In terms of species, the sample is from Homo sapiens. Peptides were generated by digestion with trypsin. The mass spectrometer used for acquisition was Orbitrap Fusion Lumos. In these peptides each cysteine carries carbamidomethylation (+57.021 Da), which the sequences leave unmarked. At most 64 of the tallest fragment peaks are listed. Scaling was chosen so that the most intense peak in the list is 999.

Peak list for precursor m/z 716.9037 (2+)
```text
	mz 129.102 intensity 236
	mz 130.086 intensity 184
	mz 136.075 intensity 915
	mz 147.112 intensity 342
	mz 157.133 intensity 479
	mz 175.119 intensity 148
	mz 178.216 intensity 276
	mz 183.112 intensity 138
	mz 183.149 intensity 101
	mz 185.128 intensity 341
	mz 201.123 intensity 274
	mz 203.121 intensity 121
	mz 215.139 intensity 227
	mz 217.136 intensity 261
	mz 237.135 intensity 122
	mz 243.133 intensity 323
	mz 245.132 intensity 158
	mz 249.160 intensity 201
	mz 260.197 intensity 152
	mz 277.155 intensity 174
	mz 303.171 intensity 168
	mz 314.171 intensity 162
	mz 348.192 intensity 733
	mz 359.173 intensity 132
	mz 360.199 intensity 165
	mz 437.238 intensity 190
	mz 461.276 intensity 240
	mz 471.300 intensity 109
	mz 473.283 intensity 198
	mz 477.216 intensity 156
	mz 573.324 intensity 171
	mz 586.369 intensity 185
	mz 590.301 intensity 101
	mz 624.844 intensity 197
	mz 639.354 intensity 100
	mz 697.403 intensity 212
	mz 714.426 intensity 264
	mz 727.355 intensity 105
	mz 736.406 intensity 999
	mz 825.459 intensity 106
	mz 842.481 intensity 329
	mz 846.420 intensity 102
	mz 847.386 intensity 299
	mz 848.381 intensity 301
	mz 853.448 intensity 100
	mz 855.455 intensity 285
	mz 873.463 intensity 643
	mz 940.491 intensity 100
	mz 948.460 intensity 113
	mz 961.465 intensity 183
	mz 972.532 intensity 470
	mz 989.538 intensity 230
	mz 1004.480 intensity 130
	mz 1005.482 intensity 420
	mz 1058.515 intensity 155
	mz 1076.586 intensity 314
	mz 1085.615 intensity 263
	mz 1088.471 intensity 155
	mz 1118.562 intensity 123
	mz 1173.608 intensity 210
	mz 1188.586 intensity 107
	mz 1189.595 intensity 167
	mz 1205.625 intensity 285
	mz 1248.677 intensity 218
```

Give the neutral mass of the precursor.
1431.793 Da, where the mass equals 2 times (m/z − 1.00728).

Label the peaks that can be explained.
147.112 y1; 260.197 y2; 639.354 y5; 736.406 y6; 873.463 y7; 437.238 y7++; 972.532 y8; 1085.615 y9; 1248.677 y10; 624.844 y10++; 185.128 b2; 348.192 b3; 461.276 b4; 697.403 b6; 1173.608 b10; 129.102 y1-H2O; 130.086 y1-NH3; 855.455 y7-H2O; 157.133 a2; 237.135 internal VH; 249.160 internal LY-CO; 277.155 internal LY; 477.216 internal PTMF; 590.301 internal PTMFI; 136.075 Imm-Y

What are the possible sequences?
* ALYIVHPTMFIK (confident, 99%)

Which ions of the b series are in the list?
b2, b3, b4, b6 and b10.

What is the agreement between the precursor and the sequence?
theoretical_mz=716.9047; error=-1.4 ppm.